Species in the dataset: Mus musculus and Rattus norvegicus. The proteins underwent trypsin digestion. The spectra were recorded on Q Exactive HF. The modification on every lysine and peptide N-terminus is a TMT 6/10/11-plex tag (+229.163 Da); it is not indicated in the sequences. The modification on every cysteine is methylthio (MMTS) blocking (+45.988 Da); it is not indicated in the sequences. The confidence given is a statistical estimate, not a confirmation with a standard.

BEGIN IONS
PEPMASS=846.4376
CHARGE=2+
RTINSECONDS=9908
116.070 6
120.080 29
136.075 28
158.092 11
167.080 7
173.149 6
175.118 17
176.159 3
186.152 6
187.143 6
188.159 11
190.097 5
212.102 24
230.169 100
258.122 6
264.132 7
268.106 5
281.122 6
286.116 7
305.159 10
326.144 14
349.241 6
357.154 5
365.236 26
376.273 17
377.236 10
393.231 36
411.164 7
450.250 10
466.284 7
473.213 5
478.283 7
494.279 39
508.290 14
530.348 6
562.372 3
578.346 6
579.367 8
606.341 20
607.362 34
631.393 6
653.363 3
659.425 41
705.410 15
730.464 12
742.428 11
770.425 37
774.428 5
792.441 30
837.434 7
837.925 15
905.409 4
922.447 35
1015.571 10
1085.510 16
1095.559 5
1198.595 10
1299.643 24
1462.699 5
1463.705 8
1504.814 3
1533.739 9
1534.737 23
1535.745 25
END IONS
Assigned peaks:
y1: 175.118
y7: 922.447
y8: 1085.510
y9: 1198.595
y10: 1299.643
b1: 393.231
b2: 494.279
b3: 607.362
b4: 770.425
b7: 1095.559
y1-NH3: 158.092
y2-NH3: 305.159
a1: 365.236
a2: 466.284
a3: 579.367
a4: 742.428
prec-H2O^2: 837.434
prec-NH3^2: 837.925
internal PN: 212.102
internal PNN: 326.144
internal PNNF: 473.213
imm. F: 120.080
imm. Y: 136.075
tag ion: 230.169
Proposed peptides:
- YTLYPNNFQFR - 0.99
Matched intensity: 58%
Cleavages seen: 6 of 10
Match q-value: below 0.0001
Neutral mass: 1690.861 Da